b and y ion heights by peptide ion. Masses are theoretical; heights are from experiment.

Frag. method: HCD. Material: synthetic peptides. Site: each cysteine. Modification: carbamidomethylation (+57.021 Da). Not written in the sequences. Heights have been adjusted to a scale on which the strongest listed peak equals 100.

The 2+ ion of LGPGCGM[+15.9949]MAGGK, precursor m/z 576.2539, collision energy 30
-----
(147.113,3) (y(1))
(171.113,3) (b(2))
(204.134,3) (y(2))
(261.156,7) (y(3))
(325.187,1) (b(4))
(332.193,3) (y(4))
(414.164,2) (y(8)(2+))
(463.233,3) (y(5))
(491.201,100) (y(10)(2+))
(519.712,34) (y(11)(2+))
(667.290,8) (y(7))
(827.321,7) (y(8))
(884.342,13) (y(9))
(981.395,5) (y(10))
(1038.417,3) (y(11))
-----

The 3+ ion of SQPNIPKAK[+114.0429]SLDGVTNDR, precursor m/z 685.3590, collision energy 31
-----
(175.119,9) (y(1))
(216.098,32) (b(2))
(404.189,2) (y(3))
(505.237,9) (y(4))
(540.278,2) (b(5))
(604.305,3) (y(5))
(661.326,25) (y(6))
(709.373,4) (y(12)(2+))
(757.900,76) (y(13)(2+))
(776.353,17) (y(7))
(814.442,13) (y(14)(2+))
(871.463,9) (y(15)(2+))
(889.437,6) (y(8))
(919.990,100) (y(16)(2+))
(976.469,13) (y(9))
(1218.607,3) (y(10))
(1289.644,6) (y(11))
(1514.792,9) (y(13))
-----

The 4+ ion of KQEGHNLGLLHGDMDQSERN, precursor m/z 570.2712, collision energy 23
-----
(133.061,25) (y(1))
(347.667,50) (b(6)(2+))
(404.209,50) (b(7)(2+))
(467.241,50) (b(13)(3+))
(505.237,50) (y(4))
(549.263,50) (b(15)(3+))
(717.328,50) (y(19)(3+))
(736.333,100) (y(13)(2+))
-----

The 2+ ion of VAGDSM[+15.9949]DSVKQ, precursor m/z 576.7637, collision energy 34
-----
(147.076,36) (y(1))
(171.113,71) (b(2))
(228.134,10) (b(3))
(275.171,51) (y(2))
(343.161,8) (b(4))
(374.240,7) (y(3))
(461.272,10) (y(4))
(527.229,15) (y(10)(2+))
(576.299,15) (y(5))
(723.334,6) (y(6))
(779.288,7) (b(8))
(810.366,28) (y(7))
(925.393,10) (y(8))
(982.415,100) (y(9))
(1053.452,61) (y(10))
-----

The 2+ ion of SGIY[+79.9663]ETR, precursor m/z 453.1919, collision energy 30
-----
(145.061,7) (b(2))
(175.119,6) (y(1))
(258.145,3) (b(3))
(276.167,17) (y(2))
(381.165,30) (y(5)(2+))
(405.209,12) (y(3))
(409.676,12) (y(6)(2+))
(501.174,2) (b(4))
(630.217,6) (b(5))
(648.239,100) (y(4))
(761.323,15) (y(5))
(818.344,8) (y(6))
-----

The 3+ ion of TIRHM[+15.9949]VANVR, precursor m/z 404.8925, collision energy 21
-----
(175.119,6) (y(1))
(215.139,6) (b(2))
(254.653,17) (b(4)(2+))
(274.187,3) (y(2))
(279.672,2) (y(5)(2+))
(328.171,51) (b(5)(2+))
(353.189,19) (y(6)(2+))
(371.240,3) (b(3))
(377.705,39) (b(6)(2+))
(388.230,22) (y(3))
(413.224,11) (b(7)(2+))
(421.719,12) (y(7)(2+))
(459.267,68) (y(4))
(470.245,7) (b(8)(2+))
(499.769,100) (y(8)(2+))
(508.299,35) (b(4))
(519.779,3) (b(9)(2+))
(556.311,23) (y(9)(2+))
(558.336,33) (y(5))
(655.334,4) (b(5))
(705.371,6) (y(6))
-----

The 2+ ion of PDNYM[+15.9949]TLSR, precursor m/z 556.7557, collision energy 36
-----
(175.119,47) (y(1))
(213.087,100) (b(2))
(262.151,28) (y(2))
(327.130,65) (b(3))
(375.235,21) (y(3))
(476.283,60) (y(4))
(490.193,7) (b(4))
(623.318,40) (y(5))
(786.381,21) (y(6))
(900.424,33) (y(7))
(1015.451,54) (y(8))
-----

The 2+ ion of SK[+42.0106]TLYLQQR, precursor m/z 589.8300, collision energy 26
-----
(175.119,5) (y(1))
(258.145,49) (b(2))
(303.178,8) (y(2))
(359.193,27) (b(3))
(431.236,14) (y(3))
(472.277,5) (b(4))
(544.320,25) (y(4))
(546.314,3) (y(8)(2+))
(635.340,1) (b(5))
(707.383,55) (y(5))
(820.468,35) (y(6))
(876.483,1) (b(7))
(921.515,100) (y(7))
-----

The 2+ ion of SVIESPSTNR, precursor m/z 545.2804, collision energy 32
-----
(175.119,4) (y(1))
(187.108,47) (b(2))
(287.651,7) (y(5)(2+))
(289.162,1) (y(2))
(300.192,15) (b(3))
(331.167,8) (y(6)(2+))
(390.210,2) (y(3))
(429.234,5) (b(4))
(452.230,2) (y(8)(2+))
(477.242,5) (y(4))
(516.266,1) (b(5))
(574.294,67) (y(5))
(661.326,100) (y(6))
(790.369,92) (y(7))
(903.453,64) (y(8))
-----

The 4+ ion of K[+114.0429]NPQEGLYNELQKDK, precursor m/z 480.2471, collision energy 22
-----
(147.113,4) (y(1))
(179.098,1) (b(2)(2+))
(227.624,2) (b(3)(2+))
(262.140,2) (y(2))
(291.653,5) (b(4)(2+))
(292.159,1) (y(7)(3+))
(346.514,1) (y(8)(3+))
(356.175,3) (b(5)(2+))
(357.188,19) (b(2))
(403.215,1) (y(10)(3+))
(437.735,3) (y(7)(2+))
(454.241,5) (b(3))
(518.293,3) (y(4))
(519.267,23) (y(8)(2+))
(521.267,100) (y(13)(3+))
(559.281,2) (y(14)(3+))
(575.809,8) (y(9)(2+))
(582.299,7) (b(4))
(604.320,60) (y(10)(2+))
(631.377,2) (y(5))
(668.841,69) (y(11)(2+))
(732.870,7) (y(12)(2+))
(760.420,2) (y(6))
(764.873,1) (b(12)(2+))
(768.363,4) (b(6))
(781.396,8) (y(13)(2+))
(874.463,2) (y(7))
-----